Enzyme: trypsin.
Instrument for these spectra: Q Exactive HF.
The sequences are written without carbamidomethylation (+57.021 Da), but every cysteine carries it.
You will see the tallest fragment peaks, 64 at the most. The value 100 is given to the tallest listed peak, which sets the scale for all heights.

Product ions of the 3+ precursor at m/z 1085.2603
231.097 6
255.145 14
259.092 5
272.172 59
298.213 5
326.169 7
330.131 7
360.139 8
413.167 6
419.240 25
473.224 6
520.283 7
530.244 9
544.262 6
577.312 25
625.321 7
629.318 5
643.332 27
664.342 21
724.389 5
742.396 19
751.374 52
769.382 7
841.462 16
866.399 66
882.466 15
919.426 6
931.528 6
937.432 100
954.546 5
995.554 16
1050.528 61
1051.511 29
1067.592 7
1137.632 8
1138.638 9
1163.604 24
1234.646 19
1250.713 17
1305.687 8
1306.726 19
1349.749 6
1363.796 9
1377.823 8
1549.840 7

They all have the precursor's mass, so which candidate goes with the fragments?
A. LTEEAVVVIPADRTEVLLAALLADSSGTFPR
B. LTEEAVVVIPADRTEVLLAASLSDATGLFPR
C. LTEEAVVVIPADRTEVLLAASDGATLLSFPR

Candidate A. b and y ions that find a matching peak: 18 for A, 11 for B and 11 for C.

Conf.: confident
Peak labels: int. TE 231.097 | y2-NH3+ 255.145 | int. EE 259.092 | y2+ 272.172 | int. VVV 298.213 | b3-H2O+ 326.169 | int. EEA 330.131 | int. TEE 360.139 | y3+ 419.240 | b4+ 473.224 | y4+ 520.283 | b5+ 544.262 | y5+ 577.312 | b6-H2O+ 625.321 | b6+ 643.332 | y6+ 664.342 | b7-H2O+ 724.389 | b7+ 742.396 | y7+ 751.374 | b8+ 841.462 | y8+ 866.399 | y9-H2O+ 919.426 | y9+ 937.432 | b9+ 954.546 | y10+ 1050.528 | y11+ 1163.604 | y12+ 1234.646 | y13+ 1305.687